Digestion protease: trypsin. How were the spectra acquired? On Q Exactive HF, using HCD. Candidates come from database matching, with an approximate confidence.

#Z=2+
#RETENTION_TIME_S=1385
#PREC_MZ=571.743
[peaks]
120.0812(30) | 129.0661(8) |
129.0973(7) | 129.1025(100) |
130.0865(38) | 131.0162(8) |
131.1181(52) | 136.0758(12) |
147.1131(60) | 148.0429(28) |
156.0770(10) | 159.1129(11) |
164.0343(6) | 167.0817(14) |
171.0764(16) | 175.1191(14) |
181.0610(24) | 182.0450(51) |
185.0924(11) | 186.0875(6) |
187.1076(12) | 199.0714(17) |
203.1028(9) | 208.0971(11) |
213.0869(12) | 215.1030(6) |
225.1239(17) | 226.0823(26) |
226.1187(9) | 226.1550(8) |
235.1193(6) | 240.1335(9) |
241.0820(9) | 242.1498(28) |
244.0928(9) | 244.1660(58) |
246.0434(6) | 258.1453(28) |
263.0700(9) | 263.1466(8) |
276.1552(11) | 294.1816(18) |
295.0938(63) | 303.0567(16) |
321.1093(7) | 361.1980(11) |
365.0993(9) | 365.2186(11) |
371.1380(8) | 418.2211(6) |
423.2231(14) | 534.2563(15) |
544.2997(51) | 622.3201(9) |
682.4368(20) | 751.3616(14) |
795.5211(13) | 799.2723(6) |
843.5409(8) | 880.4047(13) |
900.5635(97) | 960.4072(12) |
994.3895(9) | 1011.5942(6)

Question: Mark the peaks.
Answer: 120.0812 -> imm(F) | 129.1025 -> y1-H2O | 130.0865 -> y1-NH3 | 147.1131 -> y1 | 199.0714 -> b2-CH4SO | 263.0700 -> b2 | 294.1816 -> y2 | 365.2186 -> y3 | 622.3201 -> y5 | 751.3616 -> y6 | 880.4047 -> y7

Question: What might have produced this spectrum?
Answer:
- DM[Oxidation]EEEQAFK, strong, 90%